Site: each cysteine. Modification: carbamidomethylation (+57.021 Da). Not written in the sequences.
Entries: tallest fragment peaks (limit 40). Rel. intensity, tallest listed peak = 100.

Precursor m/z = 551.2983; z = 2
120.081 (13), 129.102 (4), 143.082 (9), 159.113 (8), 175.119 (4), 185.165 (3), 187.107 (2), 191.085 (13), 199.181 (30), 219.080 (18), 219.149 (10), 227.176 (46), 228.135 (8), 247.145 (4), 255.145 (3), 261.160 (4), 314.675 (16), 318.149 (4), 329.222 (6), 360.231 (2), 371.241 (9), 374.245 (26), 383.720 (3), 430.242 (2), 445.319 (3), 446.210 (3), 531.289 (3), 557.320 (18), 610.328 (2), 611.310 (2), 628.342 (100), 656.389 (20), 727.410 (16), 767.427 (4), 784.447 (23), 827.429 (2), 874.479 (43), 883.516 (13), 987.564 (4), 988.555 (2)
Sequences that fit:
1. SMVQVWPVR | high, 99%
Calculated mass: 1100.5801 Da | Cleavages seen: 6 of 8 | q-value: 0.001 | From protein: V-type proton ATPase catalytic subunit A (Atp6v1a, P50516) | Order taken from the database: S1-M2, P7-V8
Fragment annotation: y1 = 175.119; a2 = 191.085; b2 = 219.080; b3 = 318.149; y3 = 371.241; b4 = 446.210; y4 = 557.320; y5 = 656.389; y6-17 = 767.427; y6 = 784.447; y7 = 883.516

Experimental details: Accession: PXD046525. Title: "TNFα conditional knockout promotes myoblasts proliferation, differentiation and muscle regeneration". organism=Mus musculus. Conditions of this sample: material: primary myoblasts; genotype: floxed control (Tnf flox); time: 2 days differentiation; extract: cytoplasmic protein fraction. The sample was digested using trypsin. Run on Orbitrap Exploris 480, fragmented with HCD.